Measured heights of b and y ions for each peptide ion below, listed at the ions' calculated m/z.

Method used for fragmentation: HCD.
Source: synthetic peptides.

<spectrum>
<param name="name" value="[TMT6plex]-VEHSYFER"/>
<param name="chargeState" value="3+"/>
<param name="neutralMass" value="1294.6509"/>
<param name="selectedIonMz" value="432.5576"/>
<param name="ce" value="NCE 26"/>
<mz_array>175.12 298.17 304.16 329.24 341.69 419.70 423.22 451.23 458.28 496.76 561.28 595.34 614.29 682.37 701.33</mz_array>
<intensity_array>17 60 5 11 30 4 5 47 100 3 5 16 53 6 78</intensity_array>
<label>"y1" "b3++" "y2" "b1" "b4++" "y6++" "b5++" "y3" "b2" "b6++" "b7++" "b3" "y4" "b4" "y5"</label>
</spectrum>

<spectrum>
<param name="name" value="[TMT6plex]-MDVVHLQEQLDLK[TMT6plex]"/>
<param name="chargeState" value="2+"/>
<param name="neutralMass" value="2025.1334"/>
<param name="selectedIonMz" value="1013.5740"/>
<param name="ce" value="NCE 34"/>
<mz_array>361.21 376.28 476.24 489.36 526.79 575.31 591.31 604.39 655.34 674.37 676.89 726.42 769.40 775.96 811.43 833.47 845.53 924.52 974.57 1052.58 1102.63 1181.62 1215.71 1309.68 1352.77 1422.76 1451.84 1537.79 1550.91 1650.87</mz_array>
<intensity_array>13 51 77 100 2 63 3 22 7 73 10 2 10 2 53 4 18 24 18 13 25 10 17 17 25 3 5 12 4 2</intensity_array>
<label>"b1" "y1" "b2" "y2" "b7++" "b3" "b8++" "y3" "b9++" "b4" "y9++" "y10++" "b11++" "y11++" "b5" "y12++" "y5" "b6" "y6" "b7" "y7" "b8" "y8" "b9" "y9" "b10" "y10" "b11" "y11" "b12"</label>
</spectrum>

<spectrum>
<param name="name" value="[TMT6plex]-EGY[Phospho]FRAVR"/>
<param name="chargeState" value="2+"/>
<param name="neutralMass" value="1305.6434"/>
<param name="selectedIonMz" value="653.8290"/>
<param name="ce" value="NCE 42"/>
<mz_array>175.12 274.19 345.22 359.21 416.23 474.73 481.72 501.33 517.24 566.77 648.39 659.26 806.33 948.45 962.43</mz_array>
<intensity_array>100 27 59 47 19 6 31 2 7 15 2 29 14 7 3</intensity_array>
<label>"y1" "y2" "y3" "b1" "b2" "y7++" "b5++" "y4" "b6++" "b7++" "y5" "b3" "b4" "y7" "b5"</label>
</spectrum>

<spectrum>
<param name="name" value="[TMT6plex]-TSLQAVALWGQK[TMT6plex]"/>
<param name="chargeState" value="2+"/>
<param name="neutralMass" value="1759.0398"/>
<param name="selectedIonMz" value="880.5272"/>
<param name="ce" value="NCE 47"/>
<mz_array>331.22 376.28 418.25 504.33 531.33 561.36 615.36 659.39 730.43 747.44 829.50 860.52 900.54 931.56 1013.62</mz_array>
<intensity_array>73 45 100 16 54 28 3 90 62 12 26 3 16 3 2</intensity_array>
<label>"b1" "y1" "b2" "y2" "b3" "y3" "y9++" "b4" "b5" "y4" "b6" "y5" "b7" "y6" "b8"</label>
</spectrum>

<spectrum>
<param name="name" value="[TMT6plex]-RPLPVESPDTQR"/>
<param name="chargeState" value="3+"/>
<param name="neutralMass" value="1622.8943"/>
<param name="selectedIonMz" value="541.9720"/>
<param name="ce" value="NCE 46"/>
<mz_array>175.12 193.64 242.17 298.71 303.18 308.66 347.23 386.27 396.77 404.23 461.29 483.32 504.81 519.25 553.33 596.41 610.85 616.30 693.46 703.34 792.53 832.38 921.57 931.45 1008.60 1028.50 1220.68 1238.64</mz_array>
<intensity_array>75 14 9 17 11 8 55 21 21 100 43 9 22 26 2 12 21 35 4 31 6 24 10 10 3 13 3 4</intensity_array>
<label>"y1" "b1++" "b2++" "b3++" "y2" "y5++" "b4++" "b1" "b5++" "y3" "b6++" "b2" "b7++" "y4" "b8++" "b3" "b9++" "y5" "b4" "y6" "b5" "y7" "b6" "y8" "b7" "y9" "b9" "y11"</label>
</spectrum>

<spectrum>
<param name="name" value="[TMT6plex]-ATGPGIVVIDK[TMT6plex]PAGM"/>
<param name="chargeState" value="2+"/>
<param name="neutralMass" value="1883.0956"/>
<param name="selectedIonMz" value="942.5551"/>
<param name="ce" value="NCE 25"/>
<mz_array>301.21 375.17 402.26 459.28 613.35 713.42 726.43 732.43 741.93 755.47 792.46 804.00 825.50 839.52 847.45 868.03 924.57 960.54 1037.66 1059.61 1152.68 1158.68 1425.83 1509.94 1583.90</mz_array>
<intensity_array>18 8 18 18 3 3 23 100 2 91 6 5 16 25 15 16 13 13 8 12 41 11 4 1 2</intensity_array>
<label>"b1" "y4" "b2" "b3" "b5" "y12++" "b6" "y5" "y13++" "b11++" "y14++" "b12++" "b7" "b13++" "y6" "b14++" "b8" "y7" "b9" "y8" "b10" "y9" "y12" "b11" "y14"</label>
</spectrum>

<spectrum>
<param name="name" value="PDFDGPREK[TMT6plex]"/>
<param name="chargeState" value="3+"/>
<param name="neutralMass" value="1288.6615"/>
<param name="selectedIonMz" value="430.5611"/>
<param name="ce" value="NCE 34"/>
<mz_array>213.09 376.28 379.74 408.25 465.76 475.18 505.32 539.30 596.81</mz_array>
<intensity_array>11 4 2 100 7 2 3 34 61</intensity_array>
<label>"b2" "y1" "y4++" "y5++" "y6++" "b4" "y2" "y7++" "y8++"</label>
</spectrum>

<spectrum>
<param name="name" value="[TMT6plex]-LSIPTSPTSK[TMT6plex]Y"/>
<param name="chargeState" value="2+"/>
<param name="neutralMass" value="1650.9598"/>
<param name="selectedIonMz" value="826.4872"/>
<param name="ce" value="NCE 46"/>
<mz_array>343.25 430.29 539.34 543.37 626.37 640.42 727.42 741.47 824.47 828.50 911.50 1012.55 1109.60</mz_array>
<intensity_array>58 100 9 19 13 1 5 3 20 2 7 3 11</intensity_array>
<label>"b1" "b2" "y2" "b3" "y3" "b4" "y4" "b5" "y5" "b6" "y6" "y7" "y8"</label>
</spectrum>

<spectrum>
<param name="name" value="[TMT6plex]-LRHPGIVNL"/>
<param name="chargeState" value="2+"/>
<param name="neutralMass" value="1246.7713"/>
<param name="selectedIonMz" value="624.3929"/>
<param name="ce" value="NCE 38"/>
<mz_array>132.10 246.14 343.25 345.21 367.24 375.22 395.75 452.29 499.36 501.82 558.85 612.37 636.41 749.43 790.49 903.57 905.53 1002.64 1116.68</mz_array>
<intensity_array>5 22 6 5 13 7 77 100 33 68 87 20 29 11 9 17 5 8 3</intensity_array>
<label>"y1" "y2" "b1" "y3" "b4++" "y7++" "b5++" "b6++" "b2" "b7++" "b8++" "y6" "b3" "y7" "b5" "b6" "y8" "b7" "b8"</label>
</spectrum>

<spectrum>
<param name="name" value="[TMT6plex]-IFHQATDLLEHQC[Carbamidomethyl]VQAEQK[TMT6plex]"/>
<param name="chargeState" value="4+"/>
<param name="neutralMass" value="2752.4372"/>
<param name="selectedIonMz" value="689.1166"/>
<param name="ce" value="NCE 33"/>
<mz_array>252.67 314.19 343.25 376.28 378.22 413.74 416.74 464.27 490.32 504.33 512.28 521.78 554.96 578.32 608.31 627.38 633.38 634.86 641.33 643.33 678.85 684.02 699.38 704.41 707.70 743.37 755.44 767.91 799.91 826.48 831.94 832.47 856.45 911.96 913.97 931.54 961.49 964.49 1000.01 1025.52 1042.55 1061.04 1091.57 1155.64 1219.63 1268.72 1356.69 1397.76</mz_array>
<intensity_array>5 17 11 60 100 47 1 7 36 61 10 50 24 35 36 60 47 7 10 2 11 15 17 58 3 4 4 10 4 2 9 33 6 12 6 9 11 11 11 6 4 2 9 2 5 1 2 4</intensity_array>
<label>"y2++" "b3++" "b1" "y1" "b4++" "b5++" "y5++" "b6++" "b2" "y2" "b11+++" "b7++" "b12+++" "b8++" "b13+++" "b3" "y3" "b9++" "b14+++" "y14+++" "y9++" "b15+++" "b10++" "y4" "b16+++" "y10++" "b4" "b11++" "y11++" "b5" "b12++" "y5" "y12++" "b13++" "y13++" "y6" "b14++" "y14++" "y15++" "b15++" "b7" "b16++" "y7" "b8" "y8" "b9" "y9" "b10"</label>
</spectrum>

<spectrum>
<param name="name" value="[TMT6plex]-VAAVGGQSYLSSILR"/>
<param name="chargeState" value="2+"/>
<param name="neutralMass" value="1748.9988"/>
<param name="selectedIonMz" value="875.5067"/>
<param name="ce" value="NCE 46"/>
<mz_array>175.12 288.20 329.24 400.28 401.29 471.31 488.32 570.38 575.35 627.40 684.42 688.44 812.48 851.50 899.51 938.53 1062.58 1066.59 1123.61 1175.66 1180.63 1262.69 1279.70 1350.74 1421.77</mz_array>
<intensity_array>83 14 90 100 14 93 9 45 9 21 20 5 18 5 20 5 5 2 2 2 10 1 5 4 6</intensity_array>
<label>"y1" "y2" "b1" "b2" "y3" "b3" "y4" "b4" "y5" "b5" "b6" "y6" "b7" "y7" "b8" "y8" "b9" "y9" "y10" "b10" "y11" "b11" "y12" "y13" "y14"</label>
</spectrum>

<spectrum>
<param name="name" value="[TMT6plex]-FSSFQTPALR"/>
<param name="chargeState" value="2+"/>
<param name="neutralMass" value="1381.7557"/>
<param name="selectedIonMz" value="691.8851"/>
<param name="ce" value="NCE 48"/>
<mz_array>175.12 288.20 359.24 377.24 456.29 464.27 551.30 557.34 685.40 698.37 826.43 832.47 919.50 927.48 1006.53</mz_array>
<intensity_array>100 8 3 34 39 29 73 6 4 39 34 2 5 8 6</intensity_array>
<label>"y1" "y2" "y3" "b1" "y4" "b2" "b3" "y5" "y6" "b4" "b5" "y7" "y8" "b6" "y9"</label>
</spectrum>